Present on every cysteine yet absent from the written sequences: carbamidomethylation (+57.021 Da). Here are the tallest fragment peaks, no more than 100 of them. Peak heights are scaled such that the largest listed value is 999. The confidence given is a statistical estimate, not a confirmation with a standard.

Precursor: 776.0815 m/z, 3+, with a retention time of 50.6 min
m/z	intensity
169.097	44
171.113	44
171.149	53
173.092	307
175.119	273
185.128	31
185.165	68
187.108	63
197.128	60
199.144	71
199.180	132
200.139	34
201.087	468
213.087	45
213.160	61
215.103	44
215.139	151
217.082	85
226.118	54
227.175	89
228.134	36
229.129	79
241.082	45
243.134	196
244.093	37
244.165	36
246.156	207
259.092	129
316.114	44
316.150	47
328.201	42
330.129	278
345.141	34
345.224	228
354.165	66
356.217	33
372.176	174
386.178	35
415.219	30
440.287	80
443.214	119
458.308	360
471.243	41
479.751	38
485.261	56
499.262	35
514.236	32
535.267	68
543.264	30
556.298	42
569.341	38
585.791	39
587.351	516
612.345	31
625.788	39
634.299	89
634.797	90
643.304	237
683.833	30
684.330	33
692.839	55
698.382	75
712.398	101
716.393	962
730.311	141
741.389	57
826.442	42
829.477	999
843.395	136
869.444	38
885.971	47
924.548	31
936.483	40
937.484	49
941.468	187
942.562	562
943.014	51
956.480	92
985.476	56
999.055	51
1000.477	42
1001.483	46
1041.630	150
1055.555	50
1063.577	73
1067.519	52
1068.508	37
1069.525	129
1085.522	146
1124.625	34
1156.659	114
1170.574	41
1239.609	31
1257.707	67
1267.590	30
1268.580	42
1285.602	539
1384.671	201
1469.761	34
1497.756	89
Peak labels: 175.119 y1 +R, 246.156 y2 +A, 345.224 y3 +V, 458.308 y4 +I, 587.351 y5 +E, 716.393 y6 +E, 829.477 y7 +L, 942.562 y8 +L, 1041.630 y9 +V, 1156.659 y10 +D, 1257.707 y11 +T, 885.971 y15^2, 999.055 y17^2 +LL, 1063.577 y18^2 +E, 201.087 b2 +AE, 330.129 b3 +E, 443.214 b4 +L, 556.298 b5 +L, 712.398 b6 +R, 826.442 b7 +N, 941.468 b8 +D, 471.243 b8^2, 1069.525 b9 +Q, 535.267 b9^2, 1170.574 b10 +T, 585.791 b10^2, 1285.602 b11 +D, 643.304 b11^2, 1384.671 b12 +V, 692.839 b12^2, 1497.756 b13 +L, 229.129 y2-NH3, 328.201 y3-NH3, 569.341 y5-H2O, 698.382 y6-H2O, 924.548 y8-H2O, 1267.590 b11-H2O, 1268.580 b11-NH3, 634.299 b11-H2O^2, 634.797 b11-NH3^2, 683.833 b12-H2O^2, 684.330 b12-NH3^2, 173.092 a2, 415.219 a4, 1469.761 a13, 171.113 internal VA, 185.165 internal VL-CO, 187.108 internal DV-CO, 199.180 internal LL-CO, 213.160 internal VL, 215.103 internal DV, 215.139 internal EL-CO, 217.082 internal TD, 227.175 internal LL, 241.082 internal EE-H2O, 243.134 internal EL, 244.093 internal DQ, 259.092 internal EE, 316.150 internal TDV, 345.141 internal DQT, 354.165 internal EEL-H2O, 356.217 internal ELL, 372.176 internal EEL, 386.178 internal RND, 485.261 internal EELL, 499.262 internal LRND, 514.236 internal RNDQ
Possible identities:
  AEELLRNDQTDVLLEEIVAR	confident
Modifications: none | Molecular formula: C99H168N28O36 | Calculated monoisotopic mass: 2325.2176 Da | Bonds covered: 18 of 19 | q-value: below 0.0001 | Order not fixed by the main ion series: A1-E2

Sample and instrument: Sample organism: Aliivibrio salmonicida LFI1238. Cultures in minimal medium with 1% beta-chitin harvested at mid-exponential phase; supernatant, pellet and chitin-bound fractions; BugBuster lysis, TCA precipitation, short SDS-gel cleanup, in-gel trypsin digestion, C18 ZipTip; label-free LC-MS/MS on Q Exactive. Sample details: strain: LFI1238; medium: minimal medium with 1% beta-chitin as sole carbon source; time: mid-exponential phase. The protease used was trypsin. Recorded with HCD fragmentation (instrument: Q Exactive).